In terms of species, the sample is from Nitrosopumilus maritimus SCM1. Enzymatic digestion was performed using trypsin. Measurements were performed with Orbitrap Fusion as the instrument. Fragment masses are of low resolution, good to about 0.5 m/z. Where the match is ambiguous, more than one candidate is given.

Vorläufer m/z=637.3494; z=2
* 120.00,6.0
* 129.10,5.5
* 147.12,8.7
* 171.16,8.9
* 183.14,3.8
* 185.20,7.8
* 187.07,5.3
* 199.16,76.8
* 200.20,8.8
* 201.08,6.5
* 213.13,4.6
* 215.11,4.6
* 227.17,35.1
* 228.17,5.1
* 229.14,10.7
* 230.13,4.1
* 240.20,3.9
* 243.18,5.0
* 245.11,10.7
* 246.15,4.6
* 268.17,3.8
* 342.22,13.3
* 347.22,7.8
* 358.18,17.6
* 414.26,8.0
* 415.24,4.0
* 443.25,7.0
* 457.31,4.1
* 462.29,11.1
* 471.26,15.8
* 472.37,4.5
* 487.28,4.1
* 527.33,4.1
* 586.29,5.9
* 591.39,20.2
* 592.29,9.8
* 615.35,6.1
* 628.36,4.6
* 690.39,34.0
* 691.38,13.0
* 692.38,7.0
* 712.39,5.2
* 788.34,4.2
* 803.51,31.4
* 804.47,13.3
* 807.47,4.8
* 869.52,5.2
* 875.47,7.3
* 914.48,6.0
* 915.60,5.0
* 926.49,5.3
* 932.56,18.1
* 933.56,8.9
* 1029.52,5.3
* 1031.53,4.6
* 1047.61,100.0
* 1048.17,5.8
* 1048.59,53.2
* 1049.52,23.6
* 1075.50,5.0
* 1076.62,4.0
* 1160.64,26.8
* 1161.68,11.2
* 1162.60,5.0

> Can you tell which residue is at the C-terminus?
Lysine, written K.

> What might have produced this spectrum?
* ILDEIVEDSLK | firm, 99%

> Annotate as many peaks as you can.
y1-H2O: 129.10
y1: 147.12
a2: 199.16
b2: 227.17
y2-NH3: 243.18
b3: 342.22
y3: 347.22
a4: 443.25
y4: 462.29
b4: 471.26
b4 M+1: 472.37
y5: 591.39
y5 M+1: 592.29
p-H2O^2: 628.36
y6: 690.39
y6 M+1: 691.38
y7: 803.51
y7 M+1: 804.47
y8-H2O: 914.48
y8: 932.56
y8 M+1: 933.56
y9-H2O: 1029.52
y9: 1047.61
y10: 1160.64
y10 M+1: 1161.68

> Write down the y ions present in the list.
y1, y3, y4, y5, y6, y7, y8, y9 and y10.

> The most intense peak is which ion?
m/z 1047.61 is y9: the last 9 residues (DEIVEDSLK), charge 1+.